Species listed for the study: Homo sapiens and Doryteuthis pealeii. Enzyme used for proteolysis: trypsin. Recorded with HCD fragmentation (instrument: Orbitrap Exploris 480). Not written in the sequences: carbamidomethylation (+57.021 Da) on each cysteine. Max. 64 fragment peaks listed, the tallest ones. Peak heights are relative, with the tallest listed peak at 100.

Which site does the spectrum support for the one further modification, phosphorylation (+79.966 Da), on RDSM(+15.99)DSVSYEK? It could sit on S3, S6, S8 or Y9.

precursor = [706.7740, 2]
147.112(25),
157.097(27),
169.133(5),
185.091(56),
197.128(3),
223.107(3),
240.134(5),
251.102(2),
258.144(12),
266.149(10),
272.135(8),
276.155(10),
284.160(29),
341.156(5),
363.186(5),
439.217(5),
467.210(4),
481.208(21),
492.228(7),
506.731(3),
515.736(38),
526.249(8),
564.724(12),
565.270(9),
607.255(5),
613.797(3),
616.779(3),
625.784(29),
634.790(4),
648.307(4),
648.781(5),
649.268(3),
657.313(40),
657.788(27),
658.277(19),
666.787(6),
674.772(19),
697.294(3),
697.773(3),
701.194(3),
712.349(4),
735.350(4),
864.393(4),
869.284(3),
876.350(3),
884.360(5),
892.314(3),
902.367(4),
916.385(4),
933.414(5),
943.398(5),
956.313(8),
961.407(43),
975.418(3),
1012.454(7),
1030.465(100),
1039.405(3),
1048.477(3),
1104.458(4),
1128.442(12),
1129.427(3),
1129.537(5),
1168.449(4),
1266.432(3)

Answer: S3 (RDS(+79.97)M(+15.99)DSVSYEK). It is S3, and not S6, that fits b5 at 701.194 and y6 at 712.349. When tested against y4 at 526.249, b5 at 701.194 and y6 at 712.349, the placement at S3 holds and the placement at S8 does not. The signal assigned to y3 at 439.217, y4 at 526.249 and y6 at 712.349 is compatible with S3 and not with Y9.

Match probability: 99%
Fragment assignments: 147.112 is y1 | 258.144 is y2-18 | 272.135 is b2 | 276.155 is y2 | 341.156 is b3-98 | 439.217 is y3 | 526.249 is y4 | 657.788 is prec-98^2 | 674.772 is prec-64^2 | 701.194 is b5 | 712.349 is y6 | 869.284 is b7-18 | 876.350 is b8-98 | 956.313 is b8-18 | 1039.405 is b9-98 | 1168.449 is b10-98 | 1266.432 is b10